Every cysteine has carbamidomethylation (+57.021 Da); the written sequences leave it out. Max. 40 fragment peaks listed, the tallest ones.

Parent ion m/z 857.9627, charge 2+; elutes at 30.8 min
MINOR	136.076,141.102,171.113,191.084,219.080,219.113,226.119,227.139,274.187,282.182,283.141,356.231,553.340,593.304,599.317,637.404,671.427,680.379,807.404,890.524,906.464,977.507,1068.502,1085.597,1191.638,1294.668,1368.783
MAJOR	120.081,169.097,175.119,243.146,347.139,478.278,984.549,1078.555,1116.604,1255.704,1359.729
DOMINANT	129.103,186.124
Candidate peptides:
- M(+15.99)AQLGLTPTDIANVVR (very strong, 99%)
PTMs: oxidation on M1
Mass error: +1.5 ppm
Matched intensity: 29%
Bonds covered: 8 of 15
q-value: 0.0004
Protein match: Multidrug efflux system protein (NITMOv2_0025, A0A0K2G6J6)
Residues: 195-210
Assigned peaks: 175.119 (y1), 191.084 (a2), 219.080 (b2), 274.187 (y2), 283.141 (b3-CH4SO), 347.139 (b3), 356.231 (y3-NH3), 671.427 (y6), 984.549 (y9), 1085.597 (y10), 1255.704 (y12), 1368.783 (y13)

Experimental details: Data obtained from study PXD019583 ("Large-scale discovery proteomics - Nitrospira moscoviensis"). Sample organism: Nitrospira moscoviensis. The sample was digested using trypsin. Measured on Q Exactive.